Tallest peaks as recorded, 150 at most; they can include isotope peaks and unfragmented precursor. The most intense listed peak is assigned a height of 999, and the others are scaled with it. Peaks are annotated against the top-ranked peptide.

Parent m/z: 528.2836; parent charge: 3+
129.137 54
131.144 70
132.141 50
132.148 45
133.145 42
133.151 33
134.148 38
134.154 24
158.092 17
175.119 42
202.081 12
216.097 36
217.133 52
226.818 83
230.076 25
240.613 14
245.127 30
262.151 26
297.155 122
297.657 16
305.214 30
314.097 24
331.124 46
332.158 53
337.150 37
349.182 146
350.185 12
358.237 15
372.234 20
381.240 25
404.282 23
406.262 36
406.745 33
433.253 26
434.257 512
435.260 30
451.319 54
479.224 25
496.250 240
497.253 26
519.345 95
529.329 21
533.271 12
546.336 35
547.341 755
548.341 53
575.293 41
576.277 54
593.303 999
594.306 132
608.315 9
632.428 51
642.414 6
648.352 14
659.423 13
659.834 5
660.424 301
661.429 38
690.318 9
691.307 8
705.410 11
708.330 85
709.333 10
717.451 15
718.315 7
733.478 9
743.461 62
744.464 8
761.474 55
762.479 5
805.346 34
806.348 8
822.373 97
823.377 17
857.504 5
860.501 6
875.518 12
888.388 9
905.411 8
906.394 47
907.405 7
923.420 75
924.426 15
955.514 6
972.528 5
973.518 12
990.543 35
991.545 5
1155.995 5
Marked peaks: 129.137 is reporter ion, 131.144 is reporter ion, 132.141 is reporter ion, 132.148 is reporter ion, 133.145 is reporter ion, 133.151 is reporter ion, 134.148 is reporter ion, 134.154 is reporter ion, 158.092 is y1-17, 175.119 is y1, 202.081 is ND-28 internal, 216.097 is TN internal, 230.076 is ND internal, 245.127 is y2-17, 262.151 is y2, 297.155 is y5^2, 297.657 is y5^2 M+1, 305.214 is cleaved tag, 331.124 is TND internal, 332.158 is y3-17, 349.182 is y3, 350.185 is y3 M+1, 406.262 is a1, 434.257 is b1, 435.260 is b1 M+1, 479.224 is y4-17, 496.250 is y4, 497.253 is y4 M+1, 519.345 is a2, 547.341 is b2, 548.341 is b2 M+1, 575.293 is y10^2, 576.277 is y5-17, 593.303 is y5, 594.306 is y5 M+1, 632.428 is a3, 642.414 is b3-18, 660.424 is b3, 661.429 is b3 M+1, 690.318 is y6-18, 691.307 is y6-17, 708.330 is y6, 709.333 is y6 M+1, 733.478 is a4, 743.461 is b4-18, 744.464 is b4-18 M+1, 761.474 is b4, 762.479 is b4 M+1, 805.346 is y7-17, 806.348 is y7-17 M+1, 822.373 is y7, 823.377 is y7 M+1, 857.504 is b5-18, 875.518 is b5, 905.411 is y8-18, 906.394 is y8-17, 907.405 is y8-17 M+1, 923.420 is y8, 924.426 is y8 M+1, 972.528 is b6-18, 973.518 is b6-17, 990.543 is b6, 991.545 is b6 M+1
First choice: [TMTpro]-ELLTNDPFSSR
Confidence in the match: very high
Alternatives: none
Modified residues: a TMTpro tag on the N-terminus; Elemental formula: C63[13C]7H112N16[15N]2O23; Calculated monoisotopic mass: 1581.8323 Da; Error: -2.1 ppm; Matched intensity: 90%; Bonds covered: 10 of 10; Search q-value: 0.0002; Observed mass: 1581.829 Da

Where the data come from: Protein digestion was performed with trypsin. The instrument in this experiment was Orbitrap Fusion Lumos.